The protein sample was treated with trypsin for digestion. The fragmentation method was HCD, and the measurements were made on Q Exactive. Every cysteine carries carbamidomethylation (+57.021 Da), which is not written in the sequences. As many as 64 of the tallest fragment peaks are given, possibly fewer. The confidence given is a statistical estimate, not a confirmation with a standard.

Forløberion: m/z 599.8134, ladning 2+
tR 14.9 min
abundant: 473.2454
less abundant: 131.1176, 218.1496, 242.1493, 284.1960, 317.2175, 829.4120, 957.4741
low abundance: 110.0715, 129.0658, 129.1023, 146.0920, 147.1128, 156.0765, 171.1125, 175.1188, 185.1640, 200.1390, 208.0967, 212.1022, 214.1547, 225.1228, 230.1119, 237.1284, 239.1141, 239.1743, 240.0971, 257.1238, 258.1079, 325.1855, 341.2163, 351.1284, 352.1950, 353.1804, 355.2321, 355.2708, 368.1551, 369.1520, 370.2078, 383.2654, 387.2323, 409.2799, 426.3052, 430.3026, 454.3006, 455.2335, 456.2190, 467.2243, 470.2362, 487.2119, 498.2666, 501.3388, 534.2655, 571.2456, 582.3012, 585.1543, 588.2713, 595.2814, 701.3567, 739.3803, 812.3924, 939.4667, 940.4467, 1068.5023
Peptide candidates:
  IQQQLDPSNR (confidence 99%)
Modified residues: none; Formula: C49H83N17O18; Calculated monoisotopic mass: 1197.6102 Da; Error: +1.7 ppm; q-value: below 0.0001; Precursor neutral mass: 1197.612 Da
Identified fragments:
m/z 175.1188: y1 +R
m/z 473.2454: y4 +PSN
m/z 588.2713: y5 +D
m/z 701.3567: y6 +L
m/z 829.4120: y7 +Q
m/z 957.4741: y8 +Q
m/z 242.1493: b2 +IQ
m/z 370.2078: b3 +Q
m/z 498.2666: b4 +Q
m/z 455.2335: y4-H2O
m/z 456.2190: y4-NH3
m/z 571.2456: y5-NH3
m/z 812.3924: y7-NH3
m/z 939.4667: y8-H2O
m/z 940.4467: y8-NH3
m/z 470.2362: y8-H2O 2+
m/z 1068.5023: y9-NH3
m/z 534.2655: y9-H2O 2+
m/z 225.1228: b2-NH3
m/z 352.1950: b3-H2O
m/z 353.1804: b3-NH3
m/z 214.1547: a2
m/z 257.1238: internal-QQ